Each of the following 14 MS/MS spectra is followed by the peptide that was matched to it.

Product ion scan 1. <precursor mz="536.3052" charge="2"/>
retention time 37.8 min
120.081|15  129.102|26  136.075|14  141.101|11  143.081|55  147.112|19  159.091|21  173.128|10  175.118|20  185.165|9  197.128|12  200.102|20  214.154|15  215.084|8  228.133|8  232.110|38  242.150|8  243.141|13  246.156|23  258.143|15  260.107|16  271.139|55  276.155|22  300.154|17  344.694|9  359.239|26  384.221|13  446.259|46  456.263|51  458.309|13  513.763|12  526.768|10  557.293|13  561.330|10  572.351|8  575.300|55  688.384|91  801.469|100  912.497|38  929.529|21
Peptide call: AAQLLEGLEK
How sure: confident
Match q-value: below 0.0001
Measured neutral mass: 1070.596 Da
Explained peaks:
ion	m/z
y1-18	129.102
b2	143.081
y1	147.112
int AQ	200.102
int QL-28	214.154
int QL	242.150
a3	243.141
y2-18	258.143
b3	271.139
y2	276.155
int LEG	300.154
y6^2	344.694
b4	384.221
y4	446.259
y8-18^2	456.263
y5-18	557.293
y5	575.300
y6	688.384
y7	801.469
y8-17	912.497
y8	929.529

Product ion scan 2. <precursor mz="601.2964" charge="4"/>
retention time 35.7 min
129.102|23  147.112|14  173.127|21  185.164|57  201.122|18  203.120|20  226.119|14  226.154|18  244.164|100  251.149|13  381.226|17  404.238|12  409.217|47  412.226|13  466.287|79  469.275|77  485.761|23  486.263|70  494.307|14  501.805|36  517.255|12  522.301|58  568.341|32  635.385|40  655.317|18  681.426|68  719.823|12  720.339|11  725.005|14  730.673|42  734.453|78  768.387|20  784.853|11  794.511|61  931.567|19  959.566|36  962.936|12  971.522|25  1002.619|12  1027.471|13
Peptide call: VIHKDELEEFEHQLQDHQK
How sure: probable
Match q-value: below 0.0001
Measured neutral mass: 2401.156 Da
Explained peaks:
ion	m/z
y1-18	129.102
y1	147.112
a2	185.164
y3	412.226
y8^2	517.255
y5	655.317
y11^2	719.823
y17^3	730.673
y6	768.387
y15^2	962.936

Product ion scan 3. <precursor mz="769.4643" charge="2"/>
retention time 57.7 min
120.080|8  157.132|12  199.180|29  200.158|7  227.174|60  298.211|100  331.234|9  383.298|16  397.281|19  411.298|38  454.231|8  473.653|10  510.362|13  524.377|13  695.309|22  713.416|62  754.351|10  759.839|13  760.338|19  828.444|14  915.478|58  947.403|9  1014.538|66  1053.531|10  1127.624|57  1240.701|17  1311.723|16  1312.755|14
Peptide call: LIAILVSDPADVALK
How sure: confident
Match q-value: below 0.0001
Measured neutral mass: 1536.914 Da
Explained peaks:
ion	m/z
a2	199.180
b2	227.174
b3	298.211
y3	331.234
a4	383.298
int AILV	397.281
b4	411.298
b5	524.377
y7	713.416
y8	828.444
y9	915.478
y10	1014.538
y11	1127.624
y12	1240.701

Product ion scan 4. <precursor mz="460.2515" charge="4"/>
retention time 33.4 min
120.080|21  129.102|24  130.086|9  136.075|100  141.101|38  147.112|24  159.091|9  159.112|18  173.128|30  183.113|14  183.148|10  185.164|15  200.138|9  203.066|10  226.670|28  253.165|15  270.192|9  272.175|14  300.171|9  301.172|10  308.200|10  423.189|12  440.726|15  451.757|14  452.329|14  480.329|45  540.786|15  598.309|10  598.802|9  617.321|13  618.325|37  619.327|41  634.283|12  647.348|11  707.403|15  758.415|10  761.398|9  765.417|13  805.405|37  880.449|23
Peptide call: LRPIYDSLDSQQFKK
How sure: confident
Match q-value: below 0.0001
Measured neutral mass: 1836.977 Da
Explained peaks:
ion	m/z
immonium F	120.080
y1-18	129.102
y1-17	130.086
immonium Y	136.075
y1	147.112
b2-17	253.165
b2	270.192
y7^2	440.726
a4	452.329
b4	480.329
y9^2	540.786
y10^2	598.309
b6	758.415
y6	765.417
y7	880.449

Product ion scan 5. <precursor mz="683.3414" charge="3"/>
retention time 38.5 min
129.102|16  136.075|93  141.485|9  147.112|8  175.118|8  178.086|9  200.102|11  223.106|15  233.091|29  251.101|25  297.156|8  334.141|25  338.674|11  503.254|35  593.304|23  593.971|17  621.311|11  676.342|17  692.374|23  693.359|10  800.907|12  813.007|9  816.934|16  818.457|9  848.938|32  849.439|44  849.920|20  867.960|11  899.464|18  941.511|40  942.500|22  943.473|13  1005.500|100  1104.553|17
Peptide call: YSTPSLASHVPTSVM[Oxidation]EAVR
How sure: probable
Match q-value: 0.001
Measured neutral mass: 2047.002 Da
Explained peaks:
ion	m/z
immonium Y	136.075
y1	175.118
a2	223.106
b2-18	233.091
b2	251.101
b3-18	334.141
y9^2	503.254
int PSLASH	593.304
y5	621.311
y16-64^2	816.934
y16^2	848.938
y16^2 13C	849.439
y17^2	899.464
y9	1005.500
y10	1104.553

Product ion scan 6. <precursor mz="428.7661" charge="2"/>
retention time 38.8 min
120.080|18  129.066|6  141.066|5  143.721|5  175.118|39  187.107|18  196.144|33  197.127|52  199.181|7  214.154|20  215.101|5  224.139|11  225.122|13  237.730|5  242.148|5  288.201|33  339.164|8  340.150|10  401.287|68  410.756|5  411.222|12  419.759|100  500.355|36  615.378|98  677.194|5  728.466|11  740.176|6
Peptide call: QLDVLLR
How sure: confident
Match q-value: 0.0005
Measured neutral mass: 855.518 Da
Explained peaks:
ion	m/z
y1	175.118
int DV-28	187.107
a2	214.154
int DV	215.101
b2-18	224.139
b2-17	225.122
b2	242.148
y2	288.201
b3-18	339.164
b3-17	340.150
y3	401.287
precursor-18^2	419.759
y4	500.355
y5	615.378
y6	728.466

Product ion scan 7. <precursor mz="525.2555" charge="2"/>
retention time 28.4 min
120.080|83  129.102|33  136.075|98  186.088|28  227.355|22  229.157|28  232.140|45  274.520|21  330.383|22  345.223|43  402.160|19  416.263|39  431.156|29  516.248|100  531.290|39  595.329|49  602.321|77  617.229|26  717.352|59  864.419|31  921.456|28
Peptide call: QGFDADAIGR
How sure: confident
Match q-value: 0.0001
Measured neutral mass: 1048.496 Da
Explained peaks:
ion	m/z
immonium F	120.080
b2	186.088
y2	232.140
y3	345.223
y4	416.263
b4-17	431.156
precursor-18^2	516.248
y5	531.290
y6	602.321
b6-17	617.229
y7	717.352
y8	864.419
y9	921.456

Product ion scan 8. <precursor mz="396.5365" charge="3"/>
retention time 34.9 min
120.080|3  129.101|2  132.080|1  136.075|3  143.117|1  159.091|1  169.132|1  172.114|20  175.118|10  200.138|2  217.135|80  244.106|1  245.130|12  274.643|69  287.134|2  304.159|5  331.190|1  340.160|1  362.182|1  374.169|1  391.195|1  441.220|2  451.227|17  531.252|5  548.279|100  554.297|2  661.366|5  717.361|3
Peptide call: NLGWYLHER
How sure: probable
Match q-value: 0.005
Measured neutral mass: 1186.588 Da
Explained peaks:
ion	m/z
immonium Y	136.075
immonium W	159.091
y1	175.118
a2	200.138
y2-17	287.134
y2	304.159
y3	441.220
y4	554.297
y5	717.361

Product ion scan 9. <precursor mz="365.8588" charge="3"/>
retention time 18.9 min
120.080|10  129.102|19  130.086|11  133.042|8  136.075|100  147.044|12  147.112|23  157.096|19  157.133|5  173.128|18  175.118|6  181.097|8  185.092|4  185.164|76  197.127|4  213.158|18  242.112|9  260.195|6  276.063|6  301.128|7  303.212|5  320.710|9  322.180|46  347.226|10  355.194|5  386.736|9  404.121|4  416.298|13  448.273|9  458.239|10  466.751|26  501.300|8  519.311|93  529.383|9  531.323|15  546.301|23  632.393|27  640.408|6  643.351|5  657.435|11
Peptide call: YC[Carbamidomethyl]DQLLRK
How sure: confident
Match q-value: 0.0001
Measured neutral mass: 1094.555 Da
Explained peaks:
ion	m/z
y1-18	129.102
y1-17	130.086
immonium C(cam)	133.042
immonium Y	136.075
y1	147.112
y2	303.212
y5-17^2	320.710
y6^2	386.736
int C[Carbamidomethyl]DQ	404.121
y3	416.298
y7-17^2	458.239
y7^2	466.751
y4	529.383
y5-17	640.408
y5	657.435

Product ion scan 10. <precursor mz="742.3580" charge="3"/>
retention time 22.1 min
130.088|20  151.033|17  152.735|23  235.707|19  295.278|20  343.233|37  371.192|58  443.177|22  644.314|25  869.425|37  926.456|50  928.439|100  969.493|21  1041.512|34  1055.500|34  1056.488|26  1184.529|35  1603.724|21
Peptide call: KAAPTDETNIEEGGAPGDEPVK
How sure: probable
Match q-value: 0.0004
Measured neutral mass: 2224.052 Da
Explained peaks:
ion	m/z
y1-17	130.088
y3	343.233
y7^2	371.192
int PTDE	443.177
y6	644.314
y9	869.425
y10	926.456
b9	928.439
b10	1041.512
y11	1055.500
y12	1184.529

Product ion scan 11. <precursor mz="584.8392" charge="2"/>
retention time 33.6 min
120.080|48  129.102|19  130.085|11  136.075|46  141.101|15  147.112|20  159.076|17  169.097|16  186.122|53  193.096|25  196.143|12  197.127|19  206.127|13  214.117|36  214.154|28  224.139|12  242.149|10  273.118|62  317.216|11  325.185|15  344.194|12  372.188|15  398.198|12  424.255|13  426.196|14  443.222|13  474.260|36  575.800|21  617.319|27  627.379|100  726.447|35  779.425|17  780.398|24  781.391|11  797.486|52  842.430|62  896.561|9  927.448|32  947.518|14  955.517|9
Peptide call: TGNVAVPLNVGK
How sure: confident
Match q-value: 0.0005
Measured neutral mass: 1167.664 Da
Explained peaks:
ion	m/z
y1-18	129.102
y1-17	130.085
y1	147.112
b2	159.076
y2-18	186.122
b3	273.118
int PLN	325.185
a4	344.194
b4	372.188
int VPLN	424.255
b5-17	426.196
b5	443.222
y6	627.379
y7	726.447
y8	797.486
b10-18	947.518

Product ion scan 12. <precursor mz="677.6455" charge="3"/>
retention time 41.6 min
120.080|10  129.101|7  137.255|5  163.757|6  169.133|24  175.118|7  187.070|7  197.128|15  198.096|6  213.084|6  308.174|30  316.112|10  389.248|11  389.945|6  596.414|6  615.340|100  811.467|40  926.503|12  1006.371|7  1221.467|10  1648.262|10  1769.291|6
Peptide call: GEELM[Oxidation]EDDAVDPVPEITR
How sure: probable
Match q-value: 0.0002
Measured neutral mass: 2029.915 Da
Explained peaks:
ion	m/z
int PV-28	169.133
y1	175.118
b2	187.070
int PV	197.128
int DP	213.084
y5^2	308.174
b3	316.112
y3	389.248
y5	615.340
y7	811.467
y8	926.503
b9	1006.371

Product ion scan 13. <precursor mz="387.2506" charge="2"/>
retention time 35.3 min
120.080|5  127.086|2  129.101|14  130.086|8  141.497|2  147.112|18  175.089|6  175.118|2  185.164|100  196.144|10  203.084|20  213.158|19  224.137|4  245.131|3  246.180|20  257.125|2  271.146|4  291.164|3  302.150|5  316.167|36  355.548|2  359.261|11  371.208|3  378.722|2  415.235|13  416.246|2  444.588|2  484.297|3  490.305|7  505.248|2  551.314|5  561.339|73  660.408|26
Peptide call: LVAMLVK
How sure: confident
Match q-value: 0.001
Measured neutral mass: 772.487 Da
Explained peaks:
ion	m/z
y1-18	129.101
y1-17	130.086
y1	147.112
int AM-28	175.089
a2	185.164
int AM	203.084
b2	213.158
int ML	245.131
y2	246.180
int VAM	302.150
int AML	316.167
y3	359.261
b4	415.235
y4	490.305
y5	561.339
y6	660.408

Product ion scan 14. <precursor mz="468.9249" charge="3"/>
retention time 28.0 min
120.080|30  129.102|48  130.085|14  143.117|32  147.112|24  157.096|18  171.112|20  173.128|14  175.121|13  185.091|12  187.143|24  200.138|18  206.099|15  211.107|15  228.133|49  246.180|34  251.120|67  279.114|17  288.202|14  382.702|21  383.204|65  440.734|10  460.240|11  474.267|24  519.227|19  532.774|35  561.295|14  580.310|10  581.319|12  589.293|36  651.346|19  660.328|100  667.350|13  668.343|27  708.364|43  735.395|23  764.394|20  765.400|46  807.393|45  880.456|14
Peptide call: LNLPSPIRDHDK
How sure: probable
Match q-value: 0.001
Measured neutral mass: 1403.753 Da
Explained peaks:
ion	m/z
y1-18	129.102
y1-17	130.085
y1	147.112
a2	200.138
b2-17	211.107
b2	228.133
y6-18^2	383.204
y7^2	440.734
y9^2	532.774
y10-18^2	580.310
y6-18	765.400
y7	880.456

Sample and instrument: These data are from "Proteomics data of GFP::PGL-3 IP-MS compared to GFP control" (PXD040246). Source species: Caenorhabditis elegans. Sample details: material: embryos; treatment: heat stress (26 °C); extract: GFP-Trap immunoprecipitation. Digestion was done with trypsin. Run on Orbitrap Exploris 480, fragmented with HCD.